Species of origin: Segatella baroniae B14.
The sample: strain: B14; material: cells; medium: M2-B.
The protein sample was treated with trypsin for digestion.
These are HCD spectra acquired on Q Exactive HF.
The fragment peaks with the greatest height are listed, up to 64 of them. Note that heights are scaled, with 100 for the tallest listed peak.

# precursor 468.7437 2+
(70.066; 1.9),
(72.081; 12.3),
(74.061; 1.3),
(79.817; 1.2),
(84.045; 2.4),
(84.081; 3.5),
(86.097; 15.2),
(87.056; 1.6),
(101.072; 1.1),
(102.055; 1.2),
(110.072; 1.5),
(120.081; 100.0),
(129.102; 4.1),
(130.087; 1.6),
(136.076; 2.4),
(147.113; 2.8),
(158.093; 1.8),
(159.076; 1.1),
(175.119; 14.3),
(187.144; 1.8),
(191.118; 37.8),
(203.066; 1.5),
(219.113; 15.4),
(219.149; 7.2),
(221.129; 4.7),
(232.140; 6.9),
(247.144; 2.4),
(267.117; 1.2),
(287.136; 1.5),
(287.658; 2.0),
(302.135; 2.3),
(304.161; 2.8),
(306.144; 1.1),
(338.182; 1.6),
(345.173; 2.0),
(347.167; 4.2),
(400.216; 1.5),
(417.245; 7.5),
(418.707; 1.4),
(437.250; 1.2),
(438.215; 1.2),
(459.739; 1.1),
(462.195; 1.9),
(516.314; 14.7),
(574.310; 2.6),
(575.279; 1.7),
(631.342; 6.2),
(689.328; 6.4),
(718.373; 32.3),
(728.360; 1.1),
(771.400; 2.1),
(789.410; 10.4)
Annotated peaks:
175.119 → y1 +R
304.161 → y2 +E
417.245 → y3 +L
516.314 → y4 +V
631.342 → y5 +D
718.373 → y6 +S
789.410 → y7 +A
219.113 → b2 +FA
306.144 → b3 +S
158.093 → y1-NH3
287.136 → y2-NH3
400.216 → y3-NH3
771.400 → y7-H2O
191.118 → a2
459.739 → parent-H2O^2
159.076 → internal AS
203.066 → internal SD
302.135 → internal SDV
72.081 → imm V
84.045 → imm E-H2O
86.097 → imm L/I
102.055 → imm E
120.081 → imm F
Call: FASDVLER (very strong, 99%)
Molecular formula: C41H65N11O14
Calculated mass: 935.4712 Da
Precursor mass error: +1.7 ppm
Intensity explained: 79%
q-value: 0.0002
From protein: Altronate oxidoreductase (PBR_1060, D8DSU1)
Residues: 351-358
Species: Segatella baroniae
Neutral mass: 935.473 Da